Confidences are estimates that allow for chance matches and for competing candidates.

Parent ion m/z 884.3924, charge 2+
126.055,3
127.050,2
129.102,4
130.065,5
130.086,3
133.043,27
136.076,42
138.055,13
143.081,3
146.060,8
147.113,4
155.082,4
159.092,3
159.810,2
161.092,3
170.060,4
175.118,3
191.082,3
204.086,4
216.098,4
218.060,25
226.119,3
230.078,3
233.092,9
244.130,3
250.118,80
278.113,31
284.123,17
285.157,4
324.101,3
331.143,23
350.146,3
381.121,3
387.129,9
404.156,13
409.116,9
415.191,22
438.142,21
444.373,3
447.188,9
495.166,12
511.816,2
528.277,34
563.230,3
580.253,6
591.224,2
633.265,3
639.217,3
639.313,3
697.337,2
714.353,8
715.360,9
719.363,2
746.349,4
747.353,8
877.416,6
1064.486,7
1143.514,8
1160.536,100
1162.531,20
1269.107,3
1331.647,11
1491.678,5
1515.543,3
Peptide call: NYC(+57.02)GLPGEYWLGND(-18.01)K
Est. probability: 0.90
Other contenders: none close
Chemical formula: C80H110N20O24S
Calculated mass: 1766.7723 Da
Precursor mass error: -1.1 ppm
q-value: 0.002
Protein: Fibrinogen beta chain (FGB, P02675)
Organism: Homo sapiens
Precursor neutral mass: 1766.770 Da
Order taken from the database: N1-Y2, P6-E8, G12-N13
Labelled peaks: 129.102 y1-H2O; 130.086 y1-NH3; 133.043 immonium C(cam); 136.076 immonium Y; 147.113 y1; 155.082 PG internal; 159.092 immonium W; 218.060 C(+57.02)G internal; 226.119 y2-H2O; 244.130 y2; 250.118 a2; 278.113 b2; 284.123 PGE internal; 285.157 LGN internal; 324.101 YC(+57.02) internal; 331.143 C(+57.02)GL internal; 381.121 YC(+57.02)G internal; 415.191 y4; 438.142 b3; 447.188 PGEY internal; 495.166 b4; 528.277 y5; 591.224 b5-NH3; 633.265 PGEYW internal; 697.337 y6-NH3; 714.353 y6; 746.349 PGEYWL internal; 877.416 y7; 1143.514 y10-NH3; 1160.536 y10

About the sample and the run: Source organism: Homo sapiens. Recorded for this sample: material: cerebrospinal fluid. Proteolysis: trypsin. Data acquired on Q Exactive. Fragment m/z values are singly charged equivalents where a charge could be assigned, and as recorded otherwise.